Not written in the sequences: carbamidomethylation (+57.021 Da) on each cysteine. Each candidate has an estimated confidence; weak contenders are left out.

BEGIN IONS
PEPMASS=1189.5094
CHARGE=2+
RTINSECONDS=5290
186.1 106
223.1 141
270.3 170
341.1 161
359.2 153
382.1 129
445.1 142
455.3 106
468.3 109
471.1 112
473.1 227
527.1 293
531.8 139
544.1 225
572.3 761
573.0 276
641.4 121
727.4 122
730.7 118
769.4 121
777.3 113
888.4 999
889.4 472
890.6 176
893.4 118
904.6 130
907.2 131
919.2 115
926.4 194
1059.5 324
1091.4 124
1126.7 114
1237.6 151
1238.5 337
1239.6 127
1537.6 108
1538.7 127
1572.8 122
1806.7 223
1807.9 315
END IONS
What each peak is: 341.1 [b3-H2O]; 359.2 [b3]; 445.1 [a4]; 468.3 [y4]; 473.1 [b4]; 544.1 [a5]; 572.3 [b5]; 641.4 [a6]; 769.4 [y13²⁺]; 888.4 [y7]; 889.4 [y7 iso1]; 1237.6 [y10]; 1537.6 [y13]; 1538.7 [y13 iso1]; 1806.7 [y16]
Best candidate: (pyro)-QSCNVPATNSVFSDPCYGTYK
Est. probability: 90%
Also possible: nothing close
Mods: cyclisation to pyroglutamate on the N-terminus | Molecular formula: C102H148N26O36S2 | Error: +2.2 ppm | Explained intensity: 50% | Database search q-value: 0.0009 | Order not fixed by the main ion series: Q1-C3, P6-T8, N9-V11, F12-D14, P15-Y17, G18-K21

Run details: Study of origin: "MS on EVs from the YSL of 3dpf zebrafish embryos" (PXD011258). The sample under study is from Danio rerio. Conditions of this sample: material: extracellular vesicles. The proteins had been digested by trypsin. Fragmentation was carried out by HCD, with LTQ Orbitrap as the instrument. Fragments were measured at unit resolution, so match them within 0.5 m/z.